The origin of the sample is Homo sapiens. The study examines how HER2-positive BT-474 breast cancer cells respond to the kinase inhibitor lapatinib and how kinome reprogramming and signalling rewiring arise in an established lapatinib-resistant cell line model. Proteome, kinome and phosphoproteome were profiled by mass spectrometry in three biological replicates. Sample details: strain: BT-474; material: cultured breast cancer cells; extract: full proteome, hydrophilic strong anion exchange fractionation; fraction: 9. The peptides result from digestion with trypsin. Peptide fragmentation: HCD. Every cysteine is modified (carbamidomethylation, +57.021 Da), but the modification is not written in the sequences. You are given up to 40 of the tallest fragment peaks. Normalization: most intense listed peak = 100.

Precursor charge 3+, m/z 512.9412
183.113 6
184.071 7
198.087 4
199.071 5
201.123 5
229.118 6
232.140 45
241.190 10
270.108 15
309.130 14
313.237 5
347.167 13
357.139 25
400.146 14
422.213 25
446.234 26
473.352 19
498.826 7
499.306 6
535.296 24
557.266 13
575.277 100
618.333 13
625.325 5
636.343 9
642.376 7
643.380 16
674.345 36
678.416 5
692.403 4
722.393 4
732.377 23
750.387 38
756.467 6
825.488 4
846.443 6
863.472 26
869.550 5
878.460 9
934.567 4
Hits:
* (+43.01)-QHLLTNLVEVDGR - firm, 99%
Formula: C65H109N21O22
Mass error: -2.5 ppm
Share of listed intensity explained: 69%
Observed mass: 1535.802 Da
Residues the ladder does not order: Q1-H2, G12-R13
Explained peaks:
183.113 6 ?
184.071 7 ?
198.087 4 ?
199.071 5 ?
201.123 5 int(VE-CO)
229.118 6 int(VE)
232.140 45 y2
241.190 10 ?
270.108 15 ?
309.130 14 b2
313.237 5 ?
347.167 13 y3
357.139 25 ?
400.146 14 ?
422.213 25 b3
446.234 26 y4
473.352 19 ?
498.826 7 ?
499.306 6 ?
535.296 24 b4
557.266 13 y5-H2O
575.277 100 y5
618.333 13 b5-H2O
625.325 5 ?
636.343 9 b5
642.376 7 ?
643.380 16 ?
674.345 36 y6
678.416 5 ?
692.403 4 ?
722.393 4 a6
732.377 23 b6-H2O
750.387 38 b6
756.467 6 ?
825.488 4 ?
846.443 6 b7-NH3
863.472 26 b7
869.550 5 ?
878.460 9 ?
934.567 4 ?